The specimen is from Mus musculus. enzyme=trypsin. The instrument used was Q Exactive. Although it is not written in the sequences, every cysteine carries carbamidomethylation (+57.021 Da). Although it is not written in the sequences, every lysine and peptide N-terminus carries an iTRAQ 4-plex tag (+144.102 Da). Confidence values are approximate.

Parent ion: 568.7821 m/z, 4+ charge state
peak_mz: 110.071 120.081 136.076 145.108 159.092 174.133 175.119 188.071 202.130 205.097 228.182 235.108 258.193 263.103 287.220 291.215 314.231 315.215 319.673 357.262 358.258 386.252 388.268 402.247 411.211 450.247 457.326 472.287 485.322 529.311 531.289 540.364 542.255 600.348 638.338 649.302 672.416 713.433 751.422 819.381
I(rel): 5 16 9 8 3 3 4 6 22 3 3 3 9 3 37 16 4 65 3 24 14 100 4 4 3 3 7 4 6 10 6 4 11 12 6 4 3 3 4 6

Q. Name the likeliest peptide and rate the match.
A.
* EHINLGCDVDFDIAGPSIR [almost certain]

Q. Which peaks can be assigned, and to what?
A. {"immonium H": 110.071, "immonium F": 120.081, "tag ion": 145.108, "y1": 175.119, "b4 2+": 319.673, "b2": 411.211, "y4": 472.287, "y5": 529.311, "b8 2+": 542.255, "y6": 600.348, "b4": 638.338, "b10 2+": 649.302, "y7": 713.433, "b5": 751.422}

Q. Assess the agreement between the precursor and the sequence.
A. We calculate m/z 568.7842, so the error is -3.6 ppm.